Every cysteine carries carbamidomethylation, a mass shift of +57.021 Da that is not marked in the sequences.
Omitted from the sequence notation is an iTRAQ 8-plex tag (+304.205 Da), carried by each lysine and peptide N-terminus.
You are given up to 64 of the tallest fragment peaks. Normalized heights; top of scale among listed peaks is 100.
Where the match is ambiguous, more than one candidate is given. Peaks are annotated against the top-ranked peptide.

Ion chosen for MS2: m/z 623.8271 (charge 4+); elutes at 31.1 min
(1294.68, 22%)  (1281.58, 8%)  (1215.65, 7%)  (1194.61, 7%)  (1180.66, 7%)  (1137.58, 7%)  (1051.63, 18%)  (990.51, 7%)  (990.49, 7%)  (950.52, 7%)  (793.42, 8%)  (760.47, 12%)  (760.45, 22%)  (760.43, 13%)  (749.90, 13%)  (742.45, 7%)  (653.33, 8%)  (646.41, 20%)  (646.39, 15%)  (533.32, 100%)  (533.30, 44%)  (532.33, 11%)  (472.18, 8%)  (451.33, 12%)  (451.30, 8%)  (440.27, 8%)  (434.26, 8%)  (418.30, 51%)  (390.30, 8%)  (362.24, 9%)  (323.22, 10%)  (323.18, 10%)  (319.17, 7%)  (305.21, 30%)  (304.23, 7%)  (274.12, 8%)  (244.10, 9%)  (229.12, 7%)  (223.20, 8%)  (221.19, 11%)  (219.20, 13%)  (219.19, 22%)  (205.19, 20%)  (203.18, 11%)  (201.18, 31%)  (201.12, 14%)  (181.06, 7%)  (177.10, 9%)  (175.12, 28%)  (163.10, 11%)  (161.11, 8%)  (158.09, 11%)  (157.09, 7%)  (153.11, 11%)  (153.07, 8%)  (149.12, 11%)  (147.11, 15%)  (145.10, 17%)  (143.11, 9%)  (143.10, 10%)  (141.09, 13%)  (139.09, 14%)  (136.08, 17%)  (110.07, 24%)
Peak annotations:
* 175.12 = y1
* 1051.63 = y6
* 1180.66 = y7
* 1294.68 = y8
* 749.90 = y10^2
* 793.42 = y11^2
* 418.30 = b1
* 533.32 = b2
* 646.41 = b3
* 760.45 = b4
* 158.09 = y1-NH3
* 742.45 = b4-H2O
* 390.30 = a1
Top hit: IDINM(+15.99)SGFNETDDLKR - secure, 99%
Chemical formula: C92[13C]14H174N28[15N]2O36S
Calculated mass: 2491.2838 Da
Cleavages seen: 10 of 15
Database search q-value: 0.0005
From protein: Plastin-3 (PLS3, A0ABI7VY50)
Protein positions: 330-345
Measured neutral mass: 2491.279 Da

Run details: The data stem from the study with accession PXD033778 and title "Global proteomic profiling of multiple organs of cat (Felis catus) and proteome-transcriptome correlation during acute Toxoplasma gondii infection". Sample from Felis catus. Enzymatic digestion was performed using trypsin. For these measurements the instrument was TripleTOF 5600.